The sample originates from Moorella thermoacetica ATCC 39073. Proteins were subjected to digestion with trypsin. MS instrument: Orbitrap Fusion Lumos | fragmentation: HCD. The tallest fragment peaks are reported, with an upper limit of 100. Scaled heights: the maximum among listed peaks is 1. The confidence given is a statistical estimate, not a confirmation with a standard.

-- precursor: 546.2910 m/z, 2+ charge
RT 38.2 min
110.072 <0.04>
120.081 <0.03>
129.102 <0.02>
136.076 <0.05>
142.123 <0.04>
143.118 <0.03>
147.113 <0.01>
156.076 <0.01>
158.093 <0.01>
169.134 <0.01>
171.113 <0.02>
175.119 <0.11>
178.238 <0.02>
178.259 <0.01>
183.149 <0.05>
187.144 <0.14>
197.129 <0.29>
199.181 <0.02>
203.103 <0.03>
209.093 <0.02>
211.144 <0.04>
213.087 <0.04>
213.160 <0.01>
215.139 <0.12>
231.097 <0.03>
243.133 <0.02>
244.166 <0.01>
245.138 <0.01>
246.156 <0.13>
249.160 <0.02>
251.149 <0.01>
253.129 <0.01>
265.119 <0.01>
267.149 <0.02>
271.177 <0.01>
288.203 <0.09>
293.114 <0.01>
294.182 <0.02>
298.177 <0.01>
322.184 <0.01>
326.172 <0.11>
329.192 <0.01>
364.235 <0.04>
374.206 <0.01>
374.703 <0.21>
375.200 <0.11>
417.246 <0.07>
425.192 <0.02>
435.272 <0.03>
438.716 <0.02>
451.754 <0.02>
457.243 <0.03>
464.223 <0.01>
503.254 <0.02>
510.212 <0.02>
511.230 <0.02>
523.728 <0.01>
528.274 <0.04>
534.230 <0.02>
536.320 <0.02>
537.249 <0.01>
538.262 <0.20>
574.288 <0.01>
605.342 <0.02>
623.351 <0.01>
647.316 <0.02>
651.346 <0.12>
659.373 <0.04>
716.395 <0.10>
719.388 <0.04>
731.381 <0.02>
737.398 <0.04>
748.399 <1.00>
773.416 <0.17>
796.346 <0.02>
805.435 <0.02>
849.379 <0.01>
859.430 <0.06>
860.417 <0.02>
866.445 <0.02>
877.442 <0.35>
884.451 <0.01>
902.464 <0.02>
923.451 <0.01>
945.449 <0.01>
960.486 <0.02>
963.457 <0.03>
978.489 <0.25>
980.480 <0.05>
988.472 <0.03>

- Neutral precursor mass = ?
  Computed: 1090.567 Da. Method: (m/z − 1.00728) × 2.

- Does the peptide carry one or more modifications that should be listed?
  Nope.

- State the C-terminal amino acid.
  Arginine, symbol R.

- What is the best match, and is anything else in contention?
  1. ITEPLYEAR (confidence 99%)

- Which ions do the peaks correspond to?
  immonium Y (136.076) | y1-NH3+ (158.093) | y1+ (175.119) | int(PL-CO) (183.149) | a2+ (187.144) | b2-H2O+ (197.129) | int(TE-CO) (203.103) | int(PL) (211.144) | int(TE-H2O) (213.087) | b2+ (215.139) | int(TE) (231.097) | y2+ (246.156) | int(YE-CO) (265.119) | int(YE) (293.114) | int(PLY) (374.206) | y6++ (374.703) | y3+ (375.200) | int(EPLY) (503.254) | y4+ (538.262) | int(PLYEA) (574.288) | y5+ (651.346) | y6+ (748.399) | y7-H2O+ (859.430) | y7-NH3+ (860.417) | y7+ (877.442) | y8-H2O+ (960.486) | y8+ (978.489)
Further peaks fit a co-eluting peptide: IIHATSNEGGLEELR/3 at m/z 546.95, with y2+ (288.203) | b3+ (364.235) | y3+ (417.246) | b4+ (435.272) | b5+ (536.320) | b6+ (623.351) | y5+ (659.373) | y6+ (716.395) | b7+ (737.398) | y7+ (773.416) | y8+ (902.464) | b10+ (980.480)